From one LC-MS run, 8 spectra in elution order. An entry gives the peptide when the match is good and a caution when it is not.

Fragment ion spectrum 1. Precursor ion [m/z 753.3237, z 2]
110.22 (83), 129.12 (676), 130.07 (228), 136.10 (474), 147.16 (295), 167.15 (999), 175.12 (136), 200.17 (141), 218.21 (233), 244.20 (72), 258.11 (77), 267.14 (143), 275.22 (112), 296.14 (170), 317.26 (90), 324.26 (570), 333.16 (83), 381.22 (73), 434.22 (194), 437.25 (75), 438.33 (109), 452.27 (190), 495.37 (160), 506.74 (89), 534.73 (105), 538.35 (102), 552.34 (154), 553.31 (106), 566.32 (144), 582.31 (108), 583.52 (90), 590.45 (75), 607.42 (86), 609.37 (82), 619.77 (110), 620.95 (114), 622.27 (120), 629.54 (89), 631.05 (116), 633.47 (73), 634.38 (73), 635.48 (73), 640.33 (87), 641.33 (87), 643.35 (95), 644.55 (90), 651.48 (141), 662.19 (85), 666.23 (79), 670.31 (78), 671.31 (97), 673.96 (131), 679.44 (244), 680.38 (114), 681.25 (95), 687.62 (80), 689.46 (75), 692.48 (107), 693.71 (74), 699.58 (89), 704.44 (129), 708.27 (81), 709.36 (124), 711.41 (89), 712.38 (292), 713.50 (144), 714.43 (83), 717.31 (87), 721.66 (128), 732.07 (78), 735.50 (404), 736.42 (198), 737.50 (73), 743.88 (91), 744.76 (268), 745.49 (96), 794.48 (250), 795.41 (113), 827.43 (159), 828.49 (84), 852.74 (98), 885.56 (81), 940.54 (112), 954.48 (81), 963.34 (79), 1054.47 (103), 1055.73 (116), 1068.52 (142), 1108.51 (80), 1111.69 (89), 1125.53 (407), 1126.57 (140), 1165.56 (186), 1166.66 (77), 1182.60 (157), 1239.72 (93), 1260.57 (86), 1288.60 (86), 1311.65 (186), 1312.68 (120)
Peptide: H[Carbamidomethyl]EQNIDC[Carbamidomethyl]GGGYAK, 0.45; else [Carbamidomethyl]-HEQNIDC[Carbamidomethyl]GGGYAK, 0.25
These differ only in where the modification sits.
Fragment ions (top candidate):
129.12  y1-H2O
136.10  imm. Y
147.16  y1
167.15  a1
200.17  y2-H2O
218.21  y2
296.14  a2
324.26  b2
381.22  y3
434.22  b3-H2O
438.33  y4
452.27  b3
495.37  y5
538.35  a4
552.34  y6
566.32  b4
651.48  a5
679.44  b5
680.38  b5 isotope
712.38  y7
713.50  y7 isotope
794.48  b6
795.41  b6 isotope
827.43  y8
828.49  y8 isotope
940.54  y9
954.48  b7
1054.47  y10
1068.52  b9
1108.51  b10-NH3
1125.53  b10
1126.57  b10 isotope
1165.56  y11-NH3
1166.66  y11-NH3 isotope
1182.60  y11
1288.60  b11
1311.65  y12
1312.68  y12 isotope

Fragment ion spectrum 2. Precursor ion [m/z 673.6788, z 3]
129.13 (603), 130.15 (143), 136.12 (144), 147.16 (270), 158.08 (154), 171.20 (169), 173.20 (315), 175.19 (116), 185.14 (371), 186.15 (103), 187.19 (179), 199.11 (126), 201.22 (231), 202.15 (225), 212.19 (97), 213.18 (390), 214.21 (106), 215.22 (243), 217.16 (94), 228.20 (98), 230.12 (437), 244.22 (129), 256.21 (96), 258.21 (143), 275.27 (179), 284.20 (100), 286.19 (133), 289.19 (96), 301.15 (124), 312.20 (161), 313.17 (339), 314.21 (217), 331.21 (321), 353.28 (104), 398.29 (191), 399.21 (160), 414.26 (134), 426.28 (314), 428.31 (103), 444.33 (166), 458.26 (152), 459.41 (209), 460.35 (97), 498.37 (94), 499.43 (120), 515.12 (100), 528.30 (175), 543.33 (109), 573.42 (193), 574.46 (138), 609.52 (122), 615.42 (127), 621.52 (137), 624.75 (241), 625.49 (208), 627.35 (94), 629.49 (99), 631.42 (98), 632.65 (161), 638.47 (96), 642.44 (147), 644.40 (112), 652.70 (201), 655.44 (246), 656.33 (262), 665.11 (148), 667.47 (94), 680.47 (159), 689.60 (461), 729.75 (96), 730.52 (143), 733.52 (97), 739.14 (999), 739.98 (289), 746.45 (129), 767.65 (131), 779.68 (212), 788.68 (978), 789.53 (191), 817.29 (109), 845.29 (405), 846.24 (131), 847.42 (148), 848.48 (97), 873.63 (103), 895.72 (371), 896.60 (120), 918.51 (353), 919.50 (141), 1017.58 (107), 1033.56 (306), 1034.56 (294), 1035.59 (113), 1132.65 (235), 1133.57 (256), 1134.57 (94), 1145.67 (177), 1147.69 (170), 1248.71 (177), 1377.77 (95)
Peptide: [Carbamidomethyl]-GDTLVVETNDGKEETVKK, 0.55; else GD[Carbamidomethyl]TLVVETNDGKEETVKK, 0.15
These differ only in where the modification sits.
Fragment ions (top candidate):
129.13  y1-H2O
147.16  y1
230.12  b2
258.21  y2-NH3
275.27  y2
313.17  b3-H2O
331.21  b3
426.28  b4-H2O
444.33  b4
543.33  b5
642.44  b6
689.60  y12++
733.52  y6
739.14  y13++
788.68  y14++
845.29  y15++
895.72  y16++
918.51  y8
919.50  y8 isotope
1033.56  y9
1147.69  y10
1248.71  y11
1377.77  y12

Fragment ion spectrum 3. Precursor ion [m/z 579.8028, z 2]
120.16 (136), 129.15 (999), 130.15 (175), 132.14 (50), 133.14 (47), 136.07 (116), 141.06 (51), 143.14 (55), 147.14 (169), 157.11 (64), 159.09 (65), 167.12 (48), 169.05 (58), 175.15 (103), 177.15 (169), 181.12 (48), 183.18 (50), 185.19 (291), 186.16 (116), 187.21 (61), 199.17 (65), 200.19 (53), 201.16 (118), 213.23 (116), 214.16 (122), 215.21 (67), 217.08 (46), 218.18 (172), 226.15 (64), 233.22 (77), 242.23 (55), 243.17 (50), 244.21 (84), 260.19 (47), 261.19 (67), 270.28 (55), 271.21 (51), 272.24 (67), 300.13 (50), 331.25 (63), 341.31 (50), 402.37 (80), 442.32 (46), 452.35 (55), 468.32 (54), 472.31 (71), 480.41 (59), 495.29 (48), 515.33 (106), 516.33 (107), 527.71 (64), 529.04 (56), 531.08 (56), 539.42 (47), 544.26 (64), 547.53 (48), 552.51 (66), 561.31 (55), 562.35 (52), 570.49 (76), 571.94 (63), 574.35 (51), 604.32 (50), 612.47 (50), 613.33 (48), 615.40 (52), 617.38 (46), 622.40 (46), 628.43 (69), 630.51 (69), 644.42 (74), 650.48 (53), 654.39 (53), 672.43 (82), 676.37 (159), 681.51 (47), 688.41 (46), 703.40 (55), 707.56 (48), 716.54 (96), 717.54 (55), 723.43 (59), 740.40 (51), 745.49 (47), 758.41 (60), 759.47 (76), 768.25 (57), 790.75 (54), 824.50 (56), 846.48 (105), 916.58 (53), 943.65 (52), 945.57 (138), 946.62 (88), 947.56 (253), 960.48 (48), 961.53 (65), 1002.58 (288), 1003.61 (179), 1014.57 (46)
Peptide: [Carbamidomethyl]-VGGEEDLAIAK, 0.75
Fragment ions:
129.15  a1
147.14  y1
157.11  b1
201.16  y2-NH3
214.16  b2
218.18  y2
271.21  b3
331.25  y3
402.37  y4
515.33  y5
612.47  y6-H2O
630.51  y6
759.47  y7
945.57  y9
946.62  y9 isotope
1002.58  y10
1003.61  y10 isotope

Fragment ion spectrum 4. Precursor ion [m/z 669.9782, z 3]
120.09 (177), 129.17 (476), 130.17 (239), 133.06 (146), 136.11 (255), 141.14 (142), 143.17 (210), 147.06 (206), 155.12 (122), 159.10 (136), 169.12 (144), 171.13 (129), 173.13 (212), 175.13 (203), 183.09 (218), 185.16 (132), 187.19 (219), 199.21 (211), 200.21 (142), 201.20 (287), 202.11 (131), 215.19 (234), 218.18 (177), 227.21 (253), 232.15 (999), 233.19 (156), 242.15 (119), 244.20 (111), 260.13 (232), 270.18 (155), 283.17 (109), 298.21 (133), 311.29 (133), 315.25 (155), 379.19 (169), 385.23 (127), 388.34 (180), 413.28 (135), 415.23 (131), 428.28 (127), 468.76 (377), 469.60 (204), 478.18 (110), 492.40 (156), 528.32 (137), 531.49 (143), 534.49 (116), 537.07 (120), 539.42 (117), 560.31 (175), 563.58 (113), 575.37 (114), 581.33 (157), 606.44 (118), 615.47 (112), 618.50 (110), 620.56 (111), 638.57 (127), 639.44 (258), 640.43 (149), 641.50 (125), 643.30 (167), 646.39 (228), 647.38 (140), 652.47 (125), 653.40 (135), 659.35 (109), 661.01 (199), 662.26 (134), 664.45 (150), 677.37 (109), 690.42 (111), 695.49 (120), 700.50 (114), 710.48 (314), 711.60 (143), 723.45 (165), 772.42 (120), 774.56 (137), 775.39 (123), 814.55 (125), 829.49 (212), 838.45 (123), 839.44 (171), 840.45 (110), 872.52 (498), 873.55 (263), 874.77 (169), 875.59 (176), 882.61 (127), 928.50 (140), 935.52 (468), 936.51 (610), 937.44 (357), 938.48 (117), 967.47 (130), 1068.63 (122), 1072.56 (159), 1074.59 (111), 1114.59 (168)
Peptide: C[Carbamidomethyl]VSNFTQVHPDYGN[Deamidated]GIAK, 0.98
Fragment ions:
120.09  imm. F
129.17  y1-H2O
133.06  a1
136.11  imm. Y
147.06  y1
218.18  y2
232.15  a2
242.15  b2-H2O
260.13  b2
388.34  y4
560.31  y6
643.30  b11++
723.45  y7
774.56  y14++
838.45  y8
839.44  b15++
935.52  y9
936.51  b8
937.44  b8 isotope
1072.56  y10

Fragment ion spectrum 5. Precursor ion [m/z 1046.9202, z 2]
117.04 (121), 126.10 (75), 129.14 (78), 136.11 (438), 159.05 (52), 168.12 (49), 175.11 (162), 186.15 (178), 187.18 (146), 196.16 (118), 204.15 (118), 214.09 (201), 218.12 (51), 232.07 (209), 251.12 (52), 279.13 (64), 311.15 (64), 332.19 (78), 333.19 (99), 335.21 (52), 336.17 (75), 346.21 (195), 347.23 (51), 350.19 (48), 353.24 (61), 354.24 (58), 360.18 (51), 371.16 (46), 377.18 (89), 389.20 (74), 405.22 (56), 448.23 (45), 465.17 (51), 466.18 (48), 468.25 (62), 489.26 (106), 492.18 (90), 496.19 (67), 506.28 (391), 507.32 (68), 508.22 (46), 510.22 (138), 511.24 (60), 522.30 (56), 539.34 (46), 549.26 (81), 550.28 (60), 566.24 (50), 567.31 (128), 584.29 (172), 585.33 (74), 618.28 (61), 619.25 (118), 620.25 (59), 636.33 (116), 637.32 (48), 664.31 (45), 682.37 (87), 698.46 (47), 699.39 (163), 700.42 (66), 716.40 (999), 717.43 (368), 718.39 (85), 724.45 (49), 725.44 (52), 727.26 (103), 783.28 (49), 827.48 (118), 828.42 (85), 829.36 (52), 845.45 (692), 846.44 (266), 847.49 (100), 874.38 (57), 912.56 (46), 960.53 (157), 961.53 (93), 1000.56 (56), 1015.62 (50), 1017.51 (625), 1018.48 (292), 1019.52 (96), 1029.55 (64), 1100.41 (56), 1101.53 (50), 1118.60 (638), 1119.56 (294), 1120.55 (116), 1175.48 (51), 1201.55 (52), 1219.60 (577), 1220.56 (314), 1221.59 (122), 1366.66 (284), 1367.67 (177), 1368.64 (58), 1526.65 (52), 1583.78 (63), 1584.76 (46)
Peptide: [Carbamidomethyl]-SSYDGC[Carbamidomethyl]FTTGDEPIC[Carbamidomethyl]GNR, 0.65
Fragment ions:
117.04  a1
136.11  imm. Y
175.11  y1
204.15  a2
214.09  b2-H2O
232.07  b2
346.21  y3
377.18  b3-H2O
489.26  y4-NH3
492.18  b4-H2O
506.28  y4
507.32  y4 isotope
510.22  b4
511.24  b4 isotope
539.34  a5
549.26  b5-H2O
567.31  b5
619.25  y5
620.25  y5 isotope
698.46  y6-H2O
699.39  y6-NH3 or a6
716.40  y6
717.43  y6 isotope
727.26  b6
827.48  y7-H2O
845.45  y7
846.44  y7 isotope
874.38  b7
960.53  y8
961.53  y8 isotope
1000.56  y9-NH3
1017.51  y9
1018.48  y9 isotope
1118.60  y10
1119.56  y10 isotope
1201.55  y11-H2O
1219.60  y11
1220.56  y11 isotope
1366.66  y12
1367.67  y12 isotope
1526.65  y13
1583.78  y14
1584.76  y14 isotope

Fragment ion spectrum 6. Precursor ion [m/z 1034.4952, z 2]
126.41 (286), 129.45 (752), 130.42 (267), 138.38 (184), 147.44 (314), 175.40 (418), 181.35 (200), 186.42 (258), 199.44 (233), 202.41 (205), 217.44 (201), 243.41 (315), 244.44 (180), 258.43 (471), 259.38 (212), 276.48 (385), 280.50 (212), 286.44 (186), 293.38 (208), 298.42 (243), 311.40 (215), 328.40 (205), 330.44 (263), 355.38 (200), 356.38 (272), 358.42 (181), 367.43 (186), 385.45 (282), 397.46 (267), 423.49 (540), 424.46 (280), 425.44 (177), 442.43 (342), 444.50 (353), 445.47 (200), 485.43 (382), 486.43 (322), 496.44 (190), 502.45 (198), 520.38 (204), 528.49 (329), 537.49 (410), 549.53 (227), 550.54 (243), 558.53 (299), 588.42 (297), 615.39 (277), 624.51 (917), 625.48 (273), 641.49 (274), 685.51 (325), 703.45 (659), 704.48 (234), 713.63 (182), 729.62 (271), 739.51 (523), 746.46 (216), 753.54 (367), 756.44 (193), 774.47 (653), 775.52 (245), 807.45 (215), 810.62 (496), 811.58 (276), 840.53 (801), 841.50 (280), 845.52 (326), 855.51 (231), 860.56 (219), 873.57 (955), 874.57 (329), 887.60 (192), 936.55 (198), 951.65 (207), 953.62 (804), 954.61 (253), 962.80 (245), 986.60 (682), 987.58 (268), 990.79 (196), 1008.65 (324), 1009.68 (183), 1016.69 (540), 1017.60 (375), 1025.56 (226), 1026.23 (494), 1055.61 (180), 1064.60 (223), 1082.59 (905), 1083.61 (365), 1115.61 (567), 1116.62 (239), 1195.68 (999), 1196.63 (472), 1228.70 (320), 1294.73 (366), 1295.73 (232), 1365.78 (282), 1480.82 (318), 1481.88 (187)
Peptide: [Carbamidomethyl]-SGGSGGKDAVIELTDSNFEK, 0.50
Fragment ions:
147.44  y1
202.41  b2
276.48  y2
328.40  b4-H2O
423.49  y3
442.43  b6-H2O
520.38  y4-NH3
537.49  y4
588.42  b7
624.51  y5
625.48  y5 isotope
685.51  b8-H2O
703.45  b8
704.48  b8 isotope
739.51  y6
746.46  a9
756.44  b9-H2O
774.47  b9
775.52  b9 isotope
840.53  y7
841.50  y7 isotope
855.51  b10-H2O
873.57  b10
874.57  b10 isotope
936.55  y8-NH3
953.62  y8
954.61  y8 isotope
962.80  y19++
986.60  b11
987.58  b11 isotope
1025.56  prec-H2O++
1064.60  y9-H2O
1082.59  y9
1083.61  y9 isotope
1115.61  b12
1116.62  b12 isotope
1195.68  y10
1196.63  y10 isotope
1228.70  b13
1294.73  y11
1295.73  y11 isotope
1365.78  y12
1480.82  y13
1481.88  y13 isotope

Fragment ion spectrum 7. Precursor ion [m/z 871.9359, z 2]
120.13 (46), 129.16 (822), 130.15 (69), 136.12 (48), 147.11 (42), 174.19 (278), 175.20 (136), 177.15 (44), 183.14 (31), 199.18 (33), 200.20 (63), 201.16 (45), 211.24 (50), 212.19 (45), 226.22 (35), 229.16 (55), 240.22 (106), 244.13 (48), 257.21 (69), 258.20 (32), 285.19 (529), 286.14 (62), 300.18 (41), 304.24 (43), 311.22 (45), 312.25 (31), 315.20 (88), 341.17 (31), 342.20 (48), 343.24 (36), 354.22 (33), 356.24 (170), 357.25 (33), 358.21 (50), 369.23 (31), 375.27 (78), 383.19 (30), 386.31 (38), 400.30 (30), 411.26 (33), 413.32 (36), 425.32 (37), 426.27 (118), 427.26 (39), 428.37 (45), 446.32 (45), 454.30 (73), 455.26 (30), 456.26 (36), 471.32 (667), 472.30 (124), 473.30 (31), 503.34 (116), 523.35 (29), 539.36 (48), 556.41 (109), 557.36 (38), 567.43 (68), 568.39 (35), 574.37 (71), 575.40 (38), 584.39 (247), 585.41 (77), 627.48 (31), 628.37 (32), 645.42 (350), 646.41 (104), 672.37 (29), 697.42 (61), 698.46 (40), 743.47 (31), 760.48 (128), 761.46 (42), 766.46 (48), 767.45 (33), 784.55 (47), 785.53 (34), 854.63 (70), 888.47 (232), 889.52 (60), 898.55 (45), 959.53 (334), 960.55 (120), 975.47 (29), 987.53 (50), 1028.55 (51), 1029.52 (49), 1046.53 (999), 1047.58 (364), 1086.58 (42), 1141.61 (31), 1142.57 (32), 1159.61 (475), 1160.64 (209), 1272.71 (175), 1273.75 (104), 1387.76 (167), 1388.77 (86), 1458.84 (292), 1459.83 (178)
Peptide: [Carbamidomethyl]-VQADLLSAQDAAGAAER, 0.70
Fragment ions:
129.16  a1
175.20  y1
257.21  a2
285.19  b2
304.24  y2
356.24  b3
358.21  y3-NH3
375.27  y3
428.37  y4-H2O
446.32  y4
454.30  b4-NH3
455.26  b4-NH3 isotope
471.32  b4
472.30  b4 isotope
503.34  y5
556.41  a5
567.43  b5-NH3
574.37  y6
584.39  b5
585.41  b5 isotope
627.48  y7-H2O
645.42  y7
646.41  y7 isotope
697.42  b6
743.47  y8-NH3
760.48  y8
761.46  y8 isotope
766.46  b7-H2O
784.55  b7
888.47  y9
889.52  y9 isotope
959.53  y10
960.55  y10 isotope
1028.55  y11-H2O
1046.53  y11
1047.58  y11 isotope
1142.57  y12-NH3
1159.61  y12
1160.64  y12 isotope
1272.71  y13
1273.75  y13 isotope
1387.76  y14
1388.77  y14 isotope
1458.84  y15
1459.83  y15 isotope

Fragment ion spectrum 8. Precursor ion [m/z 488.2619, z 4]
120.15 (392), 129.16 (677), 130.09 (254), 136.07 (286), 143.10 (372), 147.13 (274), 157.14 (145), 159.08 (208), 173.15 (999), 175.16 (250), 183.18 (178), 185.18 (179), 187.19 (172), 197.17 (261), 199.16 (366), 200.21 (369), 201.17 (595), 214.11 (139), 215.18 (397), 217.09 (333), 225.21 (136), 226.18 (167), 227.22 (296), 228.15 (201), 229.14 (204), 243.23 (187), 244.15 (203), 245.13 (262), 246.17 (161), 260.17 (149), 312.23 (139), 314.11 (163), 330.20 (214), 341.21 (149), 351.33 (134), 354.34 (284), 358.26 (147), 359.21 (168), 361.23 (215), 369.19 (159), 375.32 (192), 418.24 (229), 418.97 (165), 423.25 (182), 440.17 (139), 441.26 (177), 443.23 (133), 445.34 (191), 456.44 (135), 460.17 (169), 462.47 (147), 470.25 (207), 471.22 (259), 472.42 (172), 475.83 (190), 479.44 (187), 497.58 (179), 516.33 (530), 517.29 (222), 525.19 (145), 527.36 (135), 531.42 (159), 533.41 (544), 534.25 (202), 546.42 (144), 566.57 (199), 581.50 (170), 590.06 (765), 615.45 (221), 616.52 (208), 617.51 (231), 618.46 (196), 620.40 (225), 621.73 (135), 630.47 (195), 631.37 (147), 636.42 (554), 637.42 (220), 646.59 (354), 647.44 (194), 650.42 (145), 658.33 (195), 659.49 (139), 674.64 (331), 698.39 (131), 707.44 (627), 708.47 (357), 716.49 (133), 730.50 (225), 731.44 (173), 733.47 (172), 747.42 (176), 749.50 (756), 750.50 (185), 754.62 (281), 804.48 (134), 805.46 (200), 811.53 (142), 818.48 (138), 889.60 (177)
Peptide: TVELDTLLDDKPIQH[Carbamidomethyl]R, 0.75
Fragment ions:
173.15  a2
175.16  y1
201.17  b2
330.20  b3
369.19  y2
443.23  b4 or b8++
533.41  y8++
590.06  y9++
646.59  y10++
707.44  y5
708.47  y5 isotope
754.62  y12++

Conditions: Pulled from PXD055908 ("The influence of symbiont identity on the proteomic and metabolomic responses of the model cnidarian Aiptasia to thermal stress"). Material from Exaiptasia diaphana was analysed. The proteins had been digested by trypsin. Acquisition: HCD on Orbitrap Fusion Lumos. Fragment tolerance: 0.5 m/z.